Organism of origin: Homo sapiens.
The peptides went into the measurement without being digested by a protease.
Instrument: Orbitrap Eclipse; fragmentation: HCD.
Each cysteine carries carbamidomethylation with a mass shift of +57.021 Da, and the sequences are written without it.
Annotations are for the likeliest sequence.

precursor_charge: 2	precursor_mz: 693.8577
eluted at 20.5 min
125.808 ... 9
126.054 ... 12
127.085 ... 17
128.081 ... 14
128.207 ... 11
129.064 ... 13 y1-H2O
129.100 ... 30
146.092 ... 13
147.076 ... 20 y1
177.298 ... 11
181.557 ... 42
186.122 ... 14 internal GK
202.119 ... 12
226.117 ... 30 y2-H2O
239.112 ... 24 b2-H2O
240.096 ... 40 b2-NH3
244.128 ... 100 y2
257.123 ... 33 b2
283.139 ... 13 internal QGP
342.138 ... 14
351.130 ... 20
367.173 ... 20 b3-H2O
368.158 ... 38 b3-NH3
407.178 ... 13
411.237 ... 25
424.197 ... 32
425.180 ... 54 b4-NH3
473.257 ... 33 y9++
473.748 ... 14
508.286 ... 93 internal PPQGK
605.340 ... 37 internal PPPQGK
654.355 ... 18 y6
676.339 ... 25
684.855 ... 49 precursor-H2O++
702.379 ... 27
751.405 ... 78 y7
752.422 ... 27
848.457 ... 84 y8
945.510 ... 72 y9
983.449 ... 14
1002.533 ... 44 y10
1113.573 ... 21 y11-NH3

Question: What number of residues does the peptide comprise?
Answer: It has 13 residues.

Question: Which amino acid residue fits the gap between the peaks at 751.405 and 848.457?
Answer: The interval measures 97.052 and matches proline (P), residue mass 97.053.

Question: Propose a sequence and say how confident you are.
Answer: QQQGPPPPQGKPQ (firm)

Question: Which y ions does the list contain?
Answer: y1, y2, y6, y7, y8, y9 and y10.